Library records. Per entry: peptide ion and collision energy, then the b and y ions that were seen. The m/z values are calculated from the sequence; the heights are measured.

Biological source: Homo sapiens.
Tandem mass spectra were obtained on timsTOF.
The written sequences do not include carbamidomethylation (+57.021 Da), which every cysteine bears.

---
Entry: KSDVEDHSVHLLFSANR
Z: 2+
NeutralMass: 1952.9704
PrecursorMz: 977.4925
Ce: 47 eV
mz_array: [331.161, 447.231, 594.299, 674.299, 707.383, 957.526, 997.458, 1056.595, 1143.627, 1280.686]
intensity_array: [60.55, 55.96, 77.98, 100.00, 80.71, 57.81, 16.52, 44.95, 35.79, 40.36]
ion: ["b3", "y4", "y5", "b6", "y6", "y8", "b9", "y9", "y10", "y11"]

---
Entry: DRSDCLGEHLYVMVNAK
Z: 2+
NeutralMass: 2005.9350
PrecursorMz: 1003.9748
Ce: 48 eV
mz_array: [332.193, 431.261, 474.194, 562.302, 661.370, 747.309, 804.331, 824.433, 933.373, 937.518, 1070.432, 1346.579]
intensity_array: [50.39, 61.08, 79.39, 56.49, 6.87, 33.59, 32.06, 22.13, 67.19, 100.00, 33.59, 35.11]
ion: ["y3", "y4", "b4", "y5", "y6", "b6", "b7", "y7", "b8", "y8", "b9", "b11"]

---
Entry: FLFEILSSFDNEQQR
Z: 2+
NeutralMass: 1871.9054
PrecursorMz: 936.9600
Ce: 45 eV
mz_array: [408.228, 537.271, 650.355, 674.322, 763.439, 789.349, 936.417, 937.503, 1023.449, 1110.481, 1223.565, 1313.641]
intensity_array: [24.13, 62.74, 49.66, 95.85, 47.58, 100.00, 39.31, 56.54, 66.89, 54.49, 57.91, 30.35]
ion: ["b3", "b4", "b5", "y5", "b6", "y6", "y7", "b8", "y8", "y9", "y10", "b11"]

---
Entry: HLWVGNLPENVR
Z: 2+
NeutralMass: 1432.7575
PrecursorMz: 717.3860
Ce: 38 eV
mz_array: [251.150, 388.230, 437.230, 536.298, 593.319, 614.326, 707.362, 727.410, 820.446, 841.453, 898.474, 997.543, 1183.622, 1296.706]
intensity_array: [45.29, 78.32, 87.74, 75.49, 49.05, 40.58, 47.17, 59.42, 37.74, 82.08, 88.67, 100.00, 51.90, 48.12]
ion: ["b2", "y3", "b3", "b4", "b5", "y5", "b6", "y6", "b7", "y7", "y8", "y9", "y10", "y11"]

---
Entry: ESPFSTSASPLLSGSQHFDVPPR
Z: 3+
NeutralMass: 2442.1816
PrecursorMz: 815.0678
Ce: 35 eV
mz_array: [369.224, 461.203, 468.293, 541.773, 548.235, 613.799, 649.283, 730.388, 736.315, 775.410, 807.352, 818.926, 854.444, 867.447, 894.384, 897.960, 948.484, 992.000, 995.506, 1065.534, 1086.516, 1114.061, 1139.559, 1226.591, 1339.675]
intensity_array: [21.56, 43.12, 27.54, 46.12, 41.31, 43.70, 26.34, 19.17, 31.74, 5.99, 13.77, 50.29, 51.51, 27.54, 14.37, 100.00, 31.74, 55.71, 41.31, 41.92, 70.07, 49.71, 31.74, 23.95, 11.38]
ion: ["y3", "b4", "y4", "y9++", "b5", "y11++", "b6", "y6", "b7", "y14++", "b8", "y15++", "y16++", "y7", "b9", "y17++", "y18++", "y19++", "y8", "y20++", "b21++", "y21++", "y10", "y11", "y12"]

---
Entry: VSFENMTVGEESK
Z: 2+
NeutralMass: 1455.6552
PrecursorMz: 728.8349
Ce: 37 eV
mz_array: [363.187, 463.219, 549.251, 648.320, 749.368, 880.408, 994.451, 1357.594]
intensity_array: [69.04, 58.35, 52.39, 100.00, 63.09, 52.39, 59.52, 48.80]
ion: ["y3", "b4", "y5", "y6", "y7", "y8", "y9", "y12"]

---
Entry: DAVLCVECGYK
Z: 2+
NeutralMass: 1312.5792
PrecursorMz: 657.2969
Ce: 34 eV
mz_array: [187.071, 367.198, 399.224, 527.228, 656.271, 658.323, 755.339, 915.370, 1028.454]
intensity_array: [58.59, 33.57, 63.57, 39.28, 30.00, 100.00, 19.29, 59.28, 70.02]
ion: ["b2", "y3", "b4", "y4", "y5", "b6", "y6", "y7", "y8"]

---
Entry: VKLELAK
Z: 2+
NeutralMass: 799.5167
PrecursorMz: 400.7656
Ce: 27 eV
mz_array: [218.150, 331.234, 341.255, 460.277, 470.297, 573.361, 583.381, 654.419, 701.456]
intensity_array: [44.04, 90.14, 36.79, 94.82, 26.42, 98.97, 37.30, 17.61, 100.00]
ion: ["y2", "y3", "b3", "y4", "b4", "y5", "b5", "b6", "y6"]